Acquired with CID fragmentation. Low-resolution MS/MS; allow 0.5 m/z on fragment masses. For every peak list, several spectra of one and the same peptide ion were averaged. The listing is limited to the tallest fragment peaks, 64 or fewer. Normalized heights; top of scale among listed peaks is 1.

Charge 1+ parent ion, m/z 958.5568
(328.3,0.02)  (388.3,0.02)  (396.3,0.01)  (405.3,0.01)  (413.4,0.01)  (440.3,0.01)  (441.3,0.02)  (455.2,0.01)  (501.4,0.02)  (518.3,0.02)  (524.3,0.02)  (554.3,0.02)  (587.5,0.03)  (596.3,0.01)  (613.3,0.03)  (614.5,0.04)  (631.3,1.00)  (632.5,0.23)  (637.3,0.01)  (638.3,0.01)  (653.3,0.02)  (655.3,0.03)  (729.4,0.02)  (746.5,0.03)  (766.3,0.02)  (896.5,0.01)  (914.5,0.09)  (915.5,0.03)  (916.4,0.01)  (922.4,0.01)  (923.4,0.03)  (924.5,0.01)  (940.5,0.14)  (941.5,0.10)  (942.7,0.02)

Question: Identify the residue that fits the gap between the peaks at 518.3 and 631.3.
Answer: The gap comes to 113.0. The residue that fits is leucine or isoleucine (L/I), residue mass 113.1.

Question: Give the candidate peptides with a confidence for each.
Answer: IVDLLTER [99%]

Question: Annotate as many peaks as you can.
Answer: y4 = 518.3, y5 = 631.3, y6 = 746.5, p-H2O = 940.5

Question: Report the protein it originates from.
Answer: Adenylosuccinate synthetase (purA, P0A7D4), residues 20 to 27.

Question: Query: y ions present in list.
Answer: y4, y5 and y6.

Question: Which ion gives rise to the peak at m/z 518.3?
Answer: m/z 518.3 is identified as y4, representing the last 4 residues (LTER), charge 1+.

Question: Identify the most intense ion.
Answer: The peak at m/z 631.3 is y5: the last 5 residues (LLTER), charge 1+.